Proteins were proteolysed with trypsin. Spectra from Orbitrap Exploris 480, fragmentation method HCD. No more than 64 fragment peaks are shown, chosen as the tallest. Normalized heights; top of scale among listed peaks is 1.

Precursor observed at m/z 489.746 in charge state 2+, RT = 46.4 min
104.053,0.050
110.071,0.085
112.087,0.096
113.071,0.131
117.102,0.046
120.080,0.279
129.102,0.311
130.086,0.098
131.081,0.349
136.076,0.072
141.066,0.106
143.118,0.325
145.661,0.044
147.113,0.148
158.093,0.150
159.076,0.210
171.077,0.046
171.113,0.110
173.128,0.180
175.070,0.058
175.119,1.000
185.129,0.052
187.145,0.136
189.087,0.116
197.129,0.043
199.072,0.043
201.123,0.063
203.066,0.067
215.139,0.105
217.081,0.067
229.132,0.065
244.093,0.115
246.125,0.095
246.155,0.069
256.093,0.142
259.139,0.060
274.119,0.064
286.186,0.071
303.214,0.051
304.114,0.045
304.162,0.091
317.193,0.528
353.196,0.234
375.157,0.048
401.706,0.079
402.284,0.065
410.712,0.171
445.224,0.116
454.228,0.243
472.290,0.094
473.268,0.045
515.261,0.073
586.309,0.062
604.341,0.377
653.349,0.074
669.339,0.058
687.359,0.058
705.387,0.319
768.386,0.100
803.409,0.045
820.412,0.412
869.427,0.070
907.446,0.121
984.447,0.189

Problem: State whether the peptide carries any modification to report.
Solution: Modifications to report: none.

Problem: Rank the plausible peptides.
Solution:
* ASDTDSVKR (0.99)

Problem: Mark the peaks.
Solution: y1 = 175.119, y7 = 820.412, y5 = 604.341, a2 = 131.081, y6 = 705.387, y8++ = 454.228, y6++ = 353.196, b2 = 159.076, y7++ = 410.712, y1-NH3 = 158.093, b3-H2O = 256.093, y8 = 907.446, y8-H2O++ = 445.224, internal DT-CO = 189.087, b2-H2O = 141.066, immonium R-NH3 = 112.087, y4-NH3 = 472.290, y7-H2O++ = 401.706, y2-NH3 = 286.186, internal DT = 217.081, internal SD = 203.066, y3 = 402.284, internal SD-CO = 175.070, y2 = 303.214, b4 = 375.157, internal SDT = 304.114, internal DT-H2O = 199.072